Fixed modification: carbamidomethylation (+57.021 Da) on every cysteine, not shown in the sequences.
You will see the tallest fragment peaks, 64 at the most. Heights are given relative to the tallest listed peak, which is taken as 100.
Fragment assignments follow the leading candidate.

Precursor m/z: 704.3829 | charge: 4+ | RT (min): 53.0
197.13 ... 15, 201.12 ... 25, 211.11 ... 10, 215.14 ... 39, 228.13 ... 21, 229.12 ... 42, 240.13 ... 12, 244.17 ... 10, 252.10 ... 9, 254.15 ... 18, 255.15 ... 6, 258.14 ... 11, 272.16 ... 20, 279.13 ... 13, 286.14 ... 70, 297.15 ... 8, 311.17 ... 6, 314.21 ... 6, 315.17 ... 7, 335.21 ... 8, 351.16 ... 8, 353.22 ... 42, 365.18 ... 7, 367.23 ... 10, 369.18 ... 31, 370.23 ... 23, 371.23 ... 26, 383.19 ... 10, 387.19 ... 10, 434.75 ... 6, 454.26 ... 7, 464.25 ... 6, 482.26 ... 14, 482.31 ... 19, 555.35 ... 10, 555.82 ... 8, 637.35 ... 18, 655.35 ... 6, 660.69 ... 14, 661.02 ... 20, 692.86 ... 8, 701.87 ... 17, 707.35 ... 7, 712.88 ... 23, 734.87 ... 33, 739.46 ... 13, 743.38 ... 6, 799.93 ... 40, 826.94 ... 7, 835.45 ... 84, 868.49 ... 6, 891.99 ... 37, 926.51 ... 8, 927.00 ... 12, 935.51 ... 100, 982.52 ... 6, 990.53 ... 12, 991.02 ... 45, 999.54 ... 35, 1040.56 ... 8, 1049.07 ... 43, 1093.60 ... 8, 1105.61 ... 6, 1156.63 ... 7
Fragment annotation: no ion series assigned
Proposed peptide: none found
Observed mass: 2813.502 Da

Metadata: Protein cleavage by trypsin. Precursor fragmentation: HCD.